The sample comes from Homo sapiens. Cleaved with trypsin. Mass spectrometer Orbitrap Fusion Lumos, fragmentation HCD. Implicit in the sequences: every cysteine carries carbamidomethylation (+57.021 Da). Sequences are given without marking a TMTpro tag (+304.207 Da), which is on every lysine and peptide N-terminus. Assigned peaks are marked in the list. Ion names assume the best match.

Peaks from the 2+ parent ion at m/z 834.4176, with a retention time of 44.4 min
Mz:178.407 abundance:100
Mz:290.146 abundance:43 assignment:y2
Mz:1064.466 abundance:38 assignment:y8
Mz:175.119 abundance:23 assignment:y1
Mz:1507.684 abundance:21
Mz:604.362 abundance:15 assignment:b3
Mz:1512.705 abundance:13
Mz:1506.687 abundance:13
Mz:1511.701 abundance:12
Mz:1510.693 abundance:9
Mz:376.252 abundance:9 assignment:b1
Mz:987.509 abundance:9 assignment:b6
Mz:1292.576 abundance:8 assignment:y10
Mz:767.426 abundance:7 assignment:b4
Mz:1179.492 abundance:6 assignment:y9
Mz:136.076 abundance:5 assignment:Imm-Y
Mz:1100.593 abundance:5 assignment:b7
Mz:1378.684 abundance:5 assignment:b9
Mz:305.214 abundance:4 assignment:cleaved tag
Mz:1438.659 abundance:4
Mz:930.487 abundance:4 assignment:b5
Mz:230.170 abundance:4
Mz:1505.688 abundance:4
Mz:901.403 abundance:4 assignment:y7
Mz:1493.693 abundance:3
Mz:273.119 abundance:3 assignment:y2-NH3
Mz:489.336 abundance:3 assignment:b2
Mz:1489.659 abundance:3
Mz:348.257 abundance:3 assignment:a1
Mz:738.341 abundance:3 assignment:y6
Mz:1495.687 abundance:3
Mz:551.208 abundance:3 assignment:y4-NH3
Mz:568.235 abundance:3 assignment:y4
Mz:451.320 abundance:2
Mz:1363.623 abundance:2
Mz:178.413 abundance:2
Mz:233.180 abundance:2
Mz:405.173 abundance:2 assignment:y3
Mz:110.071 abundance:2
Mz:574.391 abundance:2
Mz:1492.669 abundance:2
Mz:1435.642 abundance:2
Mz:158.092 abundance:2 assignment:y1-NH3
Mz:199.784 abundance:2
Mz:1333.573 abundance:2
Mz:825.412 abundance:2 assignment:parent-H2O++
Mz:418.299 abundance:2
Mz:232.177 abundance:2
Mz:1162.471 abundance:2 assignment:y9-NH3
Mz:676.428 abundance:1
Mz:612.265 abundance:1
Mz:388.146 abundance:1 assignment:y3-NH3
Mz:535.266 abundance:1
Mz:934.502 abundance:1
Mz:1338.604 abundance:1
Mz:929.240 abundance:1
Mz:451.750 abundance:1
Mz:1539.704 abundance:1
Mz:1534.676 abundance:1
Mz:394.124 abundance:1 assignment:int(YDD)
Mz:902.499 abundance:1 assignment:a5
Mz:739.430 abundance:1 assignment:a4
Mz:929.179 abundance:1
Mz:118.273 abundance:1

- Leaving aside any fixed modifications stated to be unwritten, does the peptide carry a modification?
  No, none to report.

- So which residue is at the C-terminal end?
  R (arginine).

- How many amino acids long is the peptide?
  Length: 11 residues.

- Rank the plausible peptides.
  ALDYYGLYDDR
Probability correct: 99%